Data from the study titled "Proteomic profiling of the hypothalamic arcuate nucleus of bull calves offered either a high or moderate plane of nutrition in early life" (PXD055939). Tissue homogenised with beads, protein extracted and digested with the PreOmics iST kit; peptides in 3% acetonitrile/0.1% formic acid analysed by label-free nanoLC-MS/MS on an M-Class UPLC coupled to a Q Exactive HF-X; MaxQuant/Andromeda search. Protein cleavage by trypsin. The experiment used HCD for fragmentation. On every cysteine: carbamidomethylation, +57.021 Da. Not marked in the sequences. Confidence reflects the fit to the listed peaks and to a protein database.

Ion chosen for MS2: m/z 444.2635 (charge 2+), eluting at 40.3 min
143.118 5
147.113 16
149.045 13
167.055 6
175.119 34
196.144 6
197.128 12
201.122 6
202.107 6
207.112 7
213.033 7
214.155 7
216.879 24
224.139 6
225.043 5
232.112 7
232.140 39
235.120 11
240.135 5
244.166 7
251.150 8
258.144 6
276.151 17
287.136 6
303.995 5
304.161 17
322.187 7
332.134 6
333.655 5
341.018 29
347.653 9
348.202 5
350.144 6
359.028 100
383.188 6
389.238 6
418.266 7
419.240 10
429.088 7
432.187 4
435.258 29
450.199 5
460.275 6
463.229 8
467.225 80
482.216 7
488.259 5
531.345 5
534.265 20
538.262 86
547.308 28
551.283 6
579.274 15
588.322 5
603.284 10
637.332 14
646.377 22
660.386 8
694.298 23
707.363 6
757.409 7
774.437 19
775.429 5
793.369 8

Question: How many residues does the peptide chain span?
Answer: The peptide is 8 residues long.

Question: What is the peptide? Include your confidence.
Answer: QLVSALEK
Certainty: 0.99
Lower-ranked matches: none in contention

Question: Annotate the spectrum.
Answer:
147.11: y1
276.15: y2
389.24: y3
460.28: y4
547.31: y5
646.38: y6
258.14: y2-H2O
224.14: b2-H2O
214.16: a2
435.26: precursor-H2O++
Probably co-isolated: DPHLACVAYER [z=3] - y1 175.12, y2 304.16, b3 350.14, b4 463.23, y3 467.23, b5 534.27, y4 538.26, y5 637.33, b6 694.30, b7 793.37